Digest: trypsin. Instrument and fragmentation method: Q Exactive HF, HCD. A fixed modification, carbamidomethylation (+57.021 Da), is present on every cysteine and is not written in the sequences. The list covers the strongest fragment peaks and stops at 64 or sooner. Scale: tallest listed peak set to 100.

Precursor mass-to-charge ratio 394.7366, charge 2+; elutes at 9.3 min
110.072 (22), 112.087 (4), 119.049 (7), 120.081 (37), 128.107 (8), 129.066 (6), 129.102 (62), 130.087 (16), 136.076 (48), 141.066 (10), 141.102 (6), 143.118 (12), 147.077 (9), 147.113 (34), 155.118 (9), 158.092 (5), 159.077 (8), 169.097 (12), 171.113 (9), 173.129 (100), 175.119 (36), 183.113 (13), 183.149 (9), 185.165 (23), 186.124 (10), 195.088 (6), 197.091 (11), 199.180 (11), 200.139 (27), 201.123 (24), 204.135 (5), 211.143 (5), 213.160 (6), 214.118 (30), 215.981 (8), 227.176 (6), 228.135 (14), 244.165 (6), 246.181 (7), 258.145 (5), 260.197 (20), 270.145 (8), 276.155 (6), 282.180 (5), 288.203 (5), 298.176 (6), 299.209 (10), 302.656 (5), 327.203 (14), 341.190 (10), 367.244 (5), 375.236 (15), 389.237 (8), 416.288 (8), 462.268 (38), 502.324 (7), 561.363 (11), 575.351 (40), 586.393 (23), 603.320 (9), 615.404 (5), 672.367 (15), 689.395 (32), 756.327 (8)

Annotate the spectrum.
175.119 is y1; 288.203 is y2; 375.236 is y3; 462.268 is y4; 575.351 is y5; 689.395 is y6; 214.118 is b2; 327.203 is b3; 158.092 is y1-NH3; 672.367 is y6-NH3; 197.091 is b2-NH3; 186.124 is a2; 299.209 is a3; 112.087 is Imm-R-NH3

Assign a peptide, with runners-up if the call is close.
VNLSSIR (confidence 99%)

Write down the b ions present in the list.
b2 and b3.

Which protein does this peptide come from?
Ribonuclease (LOC100843582, I1I4R5), residues 411 to 417 (shared; other genes: 1).